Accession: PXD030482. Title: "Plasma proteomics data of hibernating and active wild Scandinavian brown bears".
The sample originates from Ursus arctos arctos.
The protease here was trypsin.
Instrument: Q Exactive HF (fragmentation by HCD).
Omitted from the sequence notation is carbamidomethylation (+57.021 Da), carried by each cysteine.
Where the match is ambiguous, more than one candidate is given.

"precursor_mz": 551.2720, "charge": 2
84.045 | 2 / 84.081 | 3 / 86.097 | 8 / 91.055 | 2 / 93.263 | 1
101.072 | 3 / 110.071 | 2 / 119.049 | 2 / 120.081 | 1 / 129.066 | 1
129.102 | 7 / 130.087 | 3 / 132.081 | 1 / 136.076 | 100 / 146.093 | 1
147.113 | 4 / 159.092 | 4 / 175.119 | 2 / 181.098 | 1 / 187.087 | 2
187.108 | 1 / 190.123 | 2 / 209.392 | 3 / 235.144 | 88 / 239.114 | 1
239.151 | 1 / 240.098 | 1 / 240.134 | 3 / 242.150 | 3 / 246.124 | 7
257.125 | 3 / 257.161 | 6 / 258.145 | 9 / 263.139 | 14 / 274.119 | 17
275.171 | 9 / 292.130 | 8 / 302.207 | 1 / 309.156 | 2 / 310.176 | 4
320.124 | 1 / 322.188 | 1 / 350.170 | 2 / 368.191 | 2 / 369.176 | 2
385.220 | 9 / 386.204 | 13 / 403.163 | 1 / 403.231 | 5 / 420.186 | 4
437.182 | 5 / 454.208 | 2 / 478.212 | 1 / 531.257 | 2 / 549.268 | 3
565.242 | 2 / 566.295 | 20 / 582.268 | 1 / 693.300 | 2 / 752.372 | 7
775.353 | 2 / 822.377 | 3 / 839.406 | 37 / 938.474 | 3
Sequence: YVSWYQQK (confidence 99%)
Modified residues: none
Chemical formula: C53H72N12O14
Calculated mass: 1100.5291 Da
Precursor error: +0.3 ppm
Precursor neutral mass: 1100.529 Da
Order not fixed by the main ion series: none
Ions assigned: imm Y (136.076); a2 (235.144); y6 (839.406); y4 (566.295); internal SW (274.119); b2 (263.139); y3-NH3 (386.204); y2-NH3 (258.145); y2 (275.171); y3-H2O (385.220); internal YQ (292.130); internal SW-CO (246.124); y1-H2O (129.102); y5 (752.372); y2-H2O (257.161); internal SWY (437.182); y3 (403.231); y1 (147.113); internal YQQ (420.186); imm W (159.092); y6-NH3 (822.377); internal QQ (257.125); y7 (938.474); imm K-NH3 (84.081); imm Q (101.072); y1-NH3 (130.087); y4-NH3 (549.268); internal SWYQ (565.242); b3 (350.170); imm Q-NH3 (84.045); internal WYQ (478.212); internal VS (187.108)